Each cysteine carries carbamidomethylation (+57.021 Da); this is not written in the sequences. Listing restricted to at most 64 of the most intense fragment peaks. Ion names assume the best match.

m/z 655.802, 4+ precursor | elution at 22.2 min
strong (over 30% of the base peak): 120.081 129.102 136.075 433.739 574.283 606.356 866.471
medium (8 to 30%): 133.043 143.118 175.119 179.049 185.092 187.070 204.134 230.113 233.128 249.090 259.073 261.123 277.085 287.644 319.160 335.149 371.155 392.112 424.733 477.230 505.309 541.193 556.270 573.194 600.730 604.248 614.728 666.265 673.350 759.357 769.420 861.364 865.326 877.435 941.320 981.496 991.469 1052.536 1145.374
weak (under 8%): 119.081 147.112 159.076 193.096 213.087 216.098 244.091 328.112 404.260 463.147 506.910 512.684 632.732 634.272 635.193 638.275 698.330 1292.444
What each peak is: y1 +R = 175.119; y3 +TK = 404.260; y4 +T = 505.309; y5 +T = 606.356; y6 +Y = 769.420; y7 +P = 866.471; y7++ = 433.739; y8 +D = 981.496; y9 +A = 1052.536; b2 +M[+15.9949]E = 277.085; b3 +D = 392.112; b4 +A = 463.147; b6 +GD = 635.193; y7-H2O++ = 424.733; b2-CH4SO = 213.087; b2-H2O = 259.073; b3-CH4SO = 328.112; b11-H2O++ = 604.248; a2 = 249.090; DAG internal = 244.091; imm. Y = 136.075
First choice: M[+15.9949]EDAGDYKADINTQADPYTTTKR
Reliability: 99%
Share of listed intensity explained: 41% | Backbone bonds with an ion: 12 of 22 | From protein: SLAM family member 5 (CD84, Q9UIB8) | Location: 101-123 | Organism: Homo sapiens | Observed mass: 2619.179 Da

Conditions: The sample was sourced from Homo sapiens. Sample conditions: material: urine; clinical group: healthy; extract: protein fraction (ultrafiltration retentate, digested); fraction: fraction 6; method: LC-MS/MS, Q Exactive. Fragmentation type: HCD.